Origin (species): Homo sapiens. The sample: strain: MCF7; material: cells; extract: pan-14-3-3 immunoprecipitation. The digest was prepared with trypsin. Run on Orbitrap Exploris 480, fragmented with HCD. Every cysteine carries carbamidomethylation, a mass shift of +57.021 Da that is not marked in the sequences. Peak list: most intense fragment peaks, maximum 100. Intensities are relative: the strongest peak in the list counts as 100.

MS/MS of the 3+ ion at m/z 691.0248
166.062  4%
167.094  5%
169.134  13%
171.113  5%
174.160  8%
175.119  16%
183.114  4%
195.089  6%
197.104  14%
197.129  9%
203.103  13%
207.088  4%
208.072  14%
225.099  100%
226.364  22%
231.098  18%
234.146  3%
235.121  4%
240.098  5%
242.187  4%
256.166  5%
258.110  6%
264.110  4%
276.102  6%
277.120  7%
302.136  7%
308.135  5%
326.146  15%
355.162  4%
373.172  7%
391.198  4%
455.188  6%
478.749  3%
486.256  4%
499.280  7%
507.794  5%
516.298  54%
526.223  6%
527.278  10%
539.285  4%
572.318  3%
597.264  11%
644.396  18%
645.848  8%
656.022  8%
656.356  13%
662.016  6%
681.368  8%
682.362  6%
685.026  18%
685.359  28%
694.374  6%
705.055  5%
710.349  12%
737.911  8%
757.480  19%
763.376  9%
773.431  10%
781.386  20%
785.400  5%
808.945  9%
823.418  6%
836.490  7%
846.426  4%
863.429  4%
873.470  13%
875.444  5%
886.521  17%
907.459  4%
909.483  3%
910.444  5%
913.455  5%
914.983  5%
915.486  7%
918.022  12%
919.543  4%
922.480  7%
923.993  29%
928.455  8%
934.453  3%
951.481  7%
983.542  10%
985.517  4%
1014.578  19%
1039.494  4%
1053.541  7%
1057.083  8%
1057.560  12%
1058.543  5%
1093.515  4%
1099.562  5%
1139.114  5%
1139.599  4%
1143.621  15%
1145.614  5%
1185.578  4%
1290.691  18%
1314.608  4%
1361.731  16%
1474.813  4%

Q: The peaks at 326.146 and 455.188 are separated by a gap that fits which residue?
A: The spacing of 129.042 matches glutamate (E), whose residue mass is 129.043.

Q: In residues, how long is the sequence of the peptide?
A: 18 residues.

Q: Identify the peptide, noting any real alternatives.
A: SHTEAALAFEQELKPLMR
Chance of being right: 99%

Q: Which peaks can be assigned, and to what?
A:
y1 175.119
y4 516.298
y5 644.396
y6 757.480
y7 886.521
y8 1014.578
y8²⁺ 507.794
y9 1143.621
y9²⁺ 572.318
y10 1290.691
y10²⁺ 645.848
y11 1361.731
y11²⁺ 681.368
y12 1474.813
y12²⁺ 737.911
y13²⁺ 773.431
y14²⁺ 808.945
y15²⁺ 873.470
y16²⁺ 923.993
y17³⁺ 662.016
b2 225.099
b3 326.146
b4 455.188
b5 526.223
b6 597.264
b7 710.349
b8 781.386
b8²⁺ 391.198
b9 928.455
b12 1314.608
y16-H2O²⁺ 914.983
y16-NH3²⁺ 915.486
b2-H2O 207.088
b3-H2O 308.135
b8-H2O 763.376
b9-H2O 910.444
b10-H2O 1039.494
a2 197.104
prec-H2O³⁺ 685.026
prec-NH3³⁺ 685.359
int(TE-CO) 203.103
int(TE) 231.098
int(EQ-H2O) 240.098
int(LK) 242.187
int(AAL) 256.166
int(EQ) 258.110
int(FE) 277.120
int(TEA) 302.136
int(TEAA) 373.172